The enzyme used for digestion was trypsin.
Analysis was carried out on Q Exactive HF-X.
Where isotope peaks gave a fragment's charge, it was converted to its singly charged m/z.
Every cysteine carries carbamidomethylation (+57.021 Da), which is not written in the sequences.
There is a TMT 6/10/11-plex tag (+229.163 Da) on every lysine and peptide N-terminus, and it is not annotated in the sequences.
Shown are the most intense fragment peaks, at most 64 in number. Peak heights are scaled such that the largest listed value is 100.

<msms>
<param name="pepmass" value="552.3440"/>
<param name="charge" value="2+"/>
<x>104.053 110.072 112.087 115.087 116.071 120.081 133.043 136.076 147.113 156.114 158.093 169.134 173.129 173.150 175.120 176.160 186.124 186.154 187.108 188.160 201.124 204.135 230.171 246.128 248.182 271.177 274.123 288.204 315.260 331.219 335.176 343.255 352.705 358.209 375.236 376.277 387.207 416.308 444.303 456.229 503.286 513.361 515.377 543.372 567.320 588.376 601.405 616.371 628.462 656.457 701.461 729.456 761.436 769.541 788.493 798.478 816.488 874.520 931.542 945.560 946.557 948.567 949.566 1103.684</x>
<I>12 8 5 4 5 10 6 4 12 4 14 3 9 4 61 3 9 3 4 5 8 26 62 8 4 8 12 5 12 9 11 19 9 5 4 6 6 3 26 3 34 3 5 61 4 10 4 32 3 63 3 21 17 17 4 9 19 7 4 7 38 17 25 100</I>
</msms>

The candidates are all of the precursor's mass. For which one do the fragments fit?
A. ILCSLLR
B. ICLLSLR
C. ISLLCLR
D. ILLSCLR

Final answer: B, ICLLSLR. A count of matched b and y ions gives 6 for A, 10 for B, 7 for C and 6 for D.

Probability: 0.98
Marked peaks: 112.087 (imm. R-NH3) | 133.043 (imm. C(cam)) | 158.093 (y1-NH3) | 175.120 (y1) | 230.171 (whole tag) | 271.177 (y2-NH3) | 288.204 (y2) | 315.260 (a1) | 343.255 (b1) | 358.209 (y3-NH3) | 375.236 (y3) | 387.207 (int. CLL) | 503.286 (b2) | 588.376 (a3) | 601.405 (y5) | 616.371 (b3) | 701.461 (a4) | 729.456 (b4) | 761.436 (y6) | 788.493 (a5) | 798.478 (b5-H2O) | 816.488 (b5) | 1103.684 (prec)